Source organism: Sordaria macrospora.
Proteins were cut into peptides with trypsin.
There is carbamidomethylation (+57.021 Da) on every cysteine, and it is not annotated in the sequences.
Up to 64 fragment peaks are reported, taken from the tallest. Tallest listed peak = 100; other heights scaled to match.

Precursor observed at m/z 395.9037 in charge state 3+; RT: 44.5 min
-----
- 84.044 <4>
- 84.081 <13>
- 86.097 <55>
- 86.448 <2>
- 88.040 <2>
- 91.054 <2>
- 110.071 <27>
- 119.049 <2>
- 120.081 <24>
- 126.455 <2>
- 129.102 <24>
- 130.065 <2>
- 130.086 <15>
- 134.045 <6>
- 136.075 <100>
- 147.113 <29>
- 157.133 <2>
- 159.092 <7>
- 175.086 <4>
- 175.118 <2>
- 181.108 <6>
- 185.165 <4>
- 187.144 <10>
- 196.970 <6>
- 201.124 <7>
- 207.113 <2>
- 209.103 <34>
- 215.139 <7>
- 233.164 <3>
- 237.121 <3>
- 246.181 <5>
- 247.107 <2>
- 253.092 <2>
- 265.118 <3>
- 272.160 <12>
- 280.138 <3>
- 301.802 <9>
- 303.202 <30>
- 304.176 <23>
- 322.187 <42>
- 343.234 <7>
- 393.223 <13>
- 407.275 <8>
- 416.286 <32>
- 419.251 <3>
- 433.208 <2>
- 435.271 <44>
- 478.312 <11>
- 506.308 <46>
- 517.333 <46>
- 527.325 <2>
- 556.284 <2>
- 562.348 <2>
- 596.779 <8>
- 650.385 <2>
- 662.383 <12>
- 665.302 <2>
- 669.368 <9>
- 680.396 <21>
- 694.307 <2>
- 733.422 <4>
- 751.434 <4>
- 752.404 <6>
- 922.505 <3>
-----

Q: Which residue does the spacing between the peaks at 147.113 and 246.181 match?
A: Here the gap is 99.068, a match for valine (V) with its residue mass of 99.068.

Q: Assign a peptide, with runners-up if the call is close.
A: HALLAYTLGVK - 0.99

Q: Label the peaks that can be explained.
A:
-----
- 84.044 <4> [?]
- 84.081 <13> [K-NH3 immonium]
- 86.097 <55> [L/I immonium]
- 86.448 <2> [?]
- 88.040 <2> [?]
- 91.054 <2> [?]
- 110.071 <27> [H immonium]
- 119.049 <2> [?]
- 120.081 <24> [?]
- 126.455 <2> [?]
- 129.102 <24> [y(1)-H2O]
- 130.065 <2> [?]
- 130.086 <15> [y(1)-NH3]
- 134.045 <6> [?]
- 136.075 <100> [Y immonium]
- 147.113 <29> [y(1)]
- 157.133 <2> [?]
- 159.092 <7> [?]
- 175.086 <4> [?]
- 175.118 <2> [?]
- 181.108 <6> [a(2)]
- 185.165 <4> [?]
- 187.144 <10> [int TL-CO]
- 196.970 <6> [?]
- 201.124 <7> [?]
- 207.113 <2> [?]
- 209.103 <34> [b(2)]
- 215.139 <7> [int TL]
- 233.164 <3> [?]
- 237.121 <3> [int YT-CO]
- 246.181 <5> [y(2)]
- 247.107 <2> [int YT-H2O]
- 253.092 <2> [?]
- 265.118 <3> [int YT]
- 272.160 <12> [int TLG]
- 280.138 <3> [?]
- 301.802 <9> [?]
- 303.202 <30> [y(3)]
- 304.176 <23> [b(3)-H2O]
- 322.187 <42> [b(3)]
- 343.234 <7> [?]
- 393.223 <13> [?]
- 407.275 <8> [a(4)]
- 416.286 <32> [y(4)]
- 419.251 <3> [?]
- 433.208 <2> [?]
- 435.271 <44> [b(4)]
- 478.312 <11> [a(5)]
- 506.308 <46> [b(5)]
- 517.333 <46> [y(5)]
- 527.325 <2> [?]
- 556.284 <2> [?]
- 562.348 <2> [?]
- 596.779 <8> [?]
- 650.385 <2> [?]
- 662.383 <12> [y(6)-H2O]
- 665.302 <2> [?]
- 669.368 <9> [b(6)]
- 680.396 <21> [y(6)]
- 694.307 <2> [?]
- 733.422 <4> [y(7)-H2O]
- 751.434 <4> [y(7)]
- 752.404 <6> [b(7)-H2O]
- 922.505 <3> [b(9)-H2O]
-----

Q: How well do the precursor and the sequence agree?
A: Using the theoretical m/z of 395.9045, one obtains an error of -2.1 ppm.

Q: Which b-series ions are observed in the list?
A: b2, b3, b4, b5 and b6.

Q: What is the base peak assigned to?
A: At m/z 136.075 the ion is Y immonium, which denotes the immonium ion of tyrosine.